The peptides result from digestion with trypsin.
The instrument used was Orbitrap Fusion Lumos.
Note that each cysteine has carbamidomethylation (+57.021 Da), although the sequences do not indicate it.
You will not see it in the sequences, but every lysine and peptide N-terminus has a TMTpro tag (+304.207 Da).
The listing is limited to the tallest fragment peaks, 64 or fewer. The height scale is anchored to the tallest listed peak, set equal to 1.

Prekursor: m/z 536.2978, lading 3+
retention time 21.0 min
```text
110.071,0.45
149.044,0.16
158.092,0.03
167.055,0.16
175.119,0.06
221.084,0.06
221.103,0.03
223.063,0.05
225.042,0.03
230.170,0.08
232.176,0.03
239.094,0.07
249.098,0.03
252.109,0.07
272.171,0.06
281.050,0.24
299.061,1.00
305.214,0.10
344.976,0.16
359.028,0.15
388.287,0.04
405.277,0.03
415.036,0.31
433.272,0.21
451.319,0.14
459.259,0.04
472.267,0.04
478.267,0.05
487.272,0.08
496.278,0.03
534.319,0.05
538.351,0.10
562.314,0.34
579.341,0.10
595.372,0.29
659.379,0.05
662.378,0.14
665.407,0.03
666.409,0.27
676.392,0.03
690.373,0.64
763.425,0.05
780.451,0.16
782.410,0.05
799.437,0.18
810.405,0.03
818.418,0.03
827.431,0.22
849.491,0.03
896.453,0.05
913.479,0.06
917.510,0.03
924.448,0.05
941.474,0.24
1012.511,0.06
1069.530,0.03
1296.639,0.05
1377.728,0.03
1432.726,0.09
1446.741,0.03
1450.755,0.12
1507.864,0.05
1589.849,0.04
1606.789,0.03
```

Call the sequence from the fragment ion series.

The precursor, m/z 536.2978 with charge state 3+, has neutral mass 1605.872 Da.

Reading from the C-terminal end, the y series starts at water plus a proton (19.018):
y1 451.319: +432.301 = K(+304.21)
y2 538.351: +87.032 = S
y3 595.372: +57.021 = G
y4 666.409: +71.037 = A
y5 780.451: +114.042 = N
y6 917.510: +137.059 = H
What is left from the last y ion to MH+: 689.37 = a gap that this step does not resolve

b ladder (N-terminus first), start = proton (1.007):
b1 433.272: +432.265 = Q with the terminal +304.21
b2 562.314: +129.042 = E
b3 690.373: +128.059 = Q
b4 827.431: +137.058 = H
b5 941.474: +114.043 = N
b6 1012.511: +71.037 = A
b7 1069.530: +57.019 = G
Beyond the last b ion, up to the whole peptide (MH+, less water): 519.34 = a gap (could be K(+304.21) + S, in either order)

The sequence assigned to this spectrum is QEQHNAGSK, and its computed mass is 1605.872 Da.

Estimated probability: 99%
Ions assigned:
* 110.071 = immonium H
* 252.109 = int(HN)
* 305.214 = tag ion
* 405.277 = a1
* 433.272 = b1
* 451.319 = y1
* 459.259 = y6^2
* 534.319 = a2
* 538.351 = y2
* 562.314 = b2
* 595.372 = y3
* 662.378 = a3
* 666.409 = y4
* 690.373 = b3
* 763.425 = y5-17
* 780.451 = y5
* 799.437 = a4
* 810.405 = b4-17
* 827.431 = b4
* 913.479 = a5
* 917.510 = y6
* 924.448 = b5-17
* 941.474 = b5
* 1012.511 = b6
* 1069.530 = b7